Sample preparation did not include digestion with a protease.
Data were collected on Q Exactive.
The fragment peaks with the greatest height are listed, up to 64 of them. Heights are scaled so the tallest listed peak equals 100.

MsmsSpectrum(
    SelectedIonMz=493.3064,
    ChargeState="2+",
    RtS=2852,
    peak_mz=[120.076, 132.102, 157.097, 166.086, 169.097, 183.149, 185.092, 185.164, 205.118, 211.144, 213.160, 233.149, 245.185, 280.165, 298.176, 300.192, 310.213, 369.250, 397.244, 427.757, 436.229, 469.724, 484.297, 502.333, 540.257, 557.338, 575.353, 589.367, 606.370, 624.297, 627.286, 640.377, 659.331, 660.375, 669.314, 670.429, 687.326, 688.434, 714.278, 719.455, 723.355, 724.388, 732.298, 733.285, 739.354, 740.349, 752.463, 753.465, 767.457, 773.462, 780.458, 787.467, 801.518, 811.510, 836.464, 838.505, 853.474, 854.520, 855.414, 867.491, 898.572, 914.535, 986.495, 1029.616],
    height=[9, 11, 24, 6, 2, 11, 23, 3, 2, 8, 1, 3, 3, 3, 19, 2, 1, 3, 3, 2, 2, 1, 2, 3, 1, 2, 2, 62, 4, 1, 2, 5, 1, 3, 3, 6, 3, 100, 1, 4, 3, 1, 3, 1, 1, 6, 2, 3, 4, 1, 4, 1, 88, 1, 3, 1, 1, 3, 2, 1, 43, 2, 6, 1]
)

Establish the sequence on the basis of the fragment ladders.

The 2+ precursor at m/z 493.3064 corresponds to a neutral mass of 984.598 Da.

The y series is read from the C-terminus and starts from water plus a proton (19.018):
y1 132.102: +113.084 = L/I
y2 233.149: +101.047 = T
y4 502.333: +269.184 = a gap that may be L/I + R (this step gives no order)
y5 589.367: +87.034 = S
y6 688.434: +99.067 = V
y7 801.518: +113.084 = L/I
y8 898.572: +97.054 = P
From the end of the y ladder to the whole peptide (MH+): 87.03 = S

For the b series, read from the N-terminus and start from a proton (1.007):
b2 185.092: +184.085 = a gap that may be P + S (this step gives no order)
b3 298.176: +113.084 = L/I
b4 397.244: +99.068 = V
b6 640.377: +243.133 = a gap that may be D + K, or R + S (this step gives no order)
b7 753.465: +113.088 = L/I
MH+ - H2O - last b ion: 214.13 = a gap that may be L/I + T (this step gives no order)

Given the precursor mass, the b ion at 640.377 and the y ion at 502.333 break bonds that are 156.10 apart: R

So the match is SPLVSRLTL, and its mass works out to 984.597 Da. The steps do not tell L from I, so the letters chosen there are not shown by the ladders.

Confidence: 99%
Interpreted peaks: [(132.102, "y1"), (233.149, "y2"), (502.333, "y4"), (589.367, "y5"), (688.434, "y6"), (801.518, "y7"), (898.572, "y8"), (185.092, "b2"), (298.176, "b3"), (397.244, "b4"), (640.377, "b6"), (753.465, "b7"), (427.757, "b8^2+"), (670.429, "y6-H2O"), (280.165, "b3-H2O"), (157.097, "a2"), (369.250, "a4"), (484.297, "precursor-H2O^2+"), (183.149, "internal PL-CO"), (185.164, "internal LV-CO"), (211.144, "internal PL"), (213.160, "internal LV"), (300.192, "internal LVS"), (310.213, "internal PLV")]